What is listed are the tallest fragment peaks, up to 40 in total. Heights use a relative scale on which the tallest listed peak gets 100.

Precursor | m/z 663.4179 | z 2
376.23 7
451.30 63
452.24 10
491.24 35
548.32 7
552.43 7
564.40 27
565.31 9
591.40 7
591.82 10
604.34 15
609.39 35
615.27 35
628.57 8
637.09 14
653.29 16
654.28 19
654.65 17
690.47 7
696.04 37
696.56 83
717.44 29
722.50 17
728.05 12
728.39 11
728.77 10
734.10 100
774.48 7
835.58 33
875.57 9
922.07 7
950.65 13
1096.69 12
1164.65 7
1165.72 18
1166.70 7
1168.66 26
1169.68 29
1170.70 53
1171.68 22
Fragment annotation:
451.30 y1
552.43 y2
609.39 y3
722.50 y4
835.58 y5
950.65 y6
376.23 b1
491.24 b2
604.34 b3
717.44 b4
774.48 b5
875.57 b6
591.40 y3-H2O
654.28 p-H2O^2
452.24 y1 M+1
Best match: [TMTpro]-ADLLGTK[TMTpro] (confidence 99%)
Modifications: a TMTpro tag on the N-terminus and a TMTpro tag on K7 | Chemical formula: C47[13C]14H106N10[15N]4O17 | Precursor mass error: +0.1 ppm | Protein's organism: Streptomyces formicae | Observed mass: 1324.821 Da | Order not shown by the fragments: none

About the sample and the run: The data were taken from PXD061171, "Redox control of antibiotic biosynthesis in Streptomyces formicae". Organism of origin: Streptomyces formicae. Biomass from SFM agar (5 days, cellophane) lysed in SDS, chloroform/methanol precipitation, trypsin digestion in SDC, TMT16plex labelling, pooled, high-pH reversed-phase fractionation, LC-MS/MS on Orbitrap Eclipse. Experimental condition: material: whole-cell biomass; medium: SFM agar; time: 5 days growth. The proteins had been digested by trypsin. Fragmentation was carried out by CID, with Orbitrap Eclipse as the instrument. Fragment tolerance: 0.5 m/z.